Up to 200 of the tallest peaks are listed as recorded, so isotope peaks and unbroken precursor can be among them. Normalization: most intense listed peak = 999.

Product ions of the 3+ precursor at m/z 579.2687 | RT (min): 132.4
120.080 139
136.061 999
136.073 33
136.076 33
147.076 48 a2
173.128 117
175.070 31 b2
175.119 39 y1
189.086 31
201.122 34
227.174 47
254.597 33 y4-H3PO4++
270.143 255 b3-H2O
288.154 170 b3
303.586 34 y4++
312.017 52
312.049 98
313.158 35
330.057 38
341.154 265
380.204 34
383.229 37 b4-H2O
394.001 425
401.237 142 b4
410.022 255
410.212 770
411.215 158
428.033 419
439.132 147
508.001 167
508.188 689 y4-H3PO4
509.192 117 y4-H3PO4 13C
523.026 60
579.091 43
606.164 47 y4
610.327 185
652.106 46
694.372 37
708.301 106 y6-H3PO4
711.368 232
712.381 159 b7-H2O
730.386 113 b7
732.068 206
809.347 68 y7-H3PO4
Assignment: SSLLLDTVTSIPS[Phospho]S[Phospho]R (confidence 0.99)
Molecular formula: C67H120N18O31P2; Calculated mass: 1734.7842 Da; Error: +0.0 ppm; Cleavages seen: 6 of 14; Measured neutral mass: 1734.784 Da; Order taken from the database: L5-T7, V8-I11, P12-S14

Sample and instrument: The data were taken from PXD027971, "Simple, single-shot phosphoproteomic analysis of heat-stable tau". Species in the dataset: Macaca mulatta and Rattus norvegicus. Sample details: material: dorsolateral prefrontal cortex; time: 7 years of age; age group: young; extract: heat-stable fraction, TiO2 phosphopeptide enrichment. The protein sample was treated with trypsin for digestion. MS instrument: Q Exactive.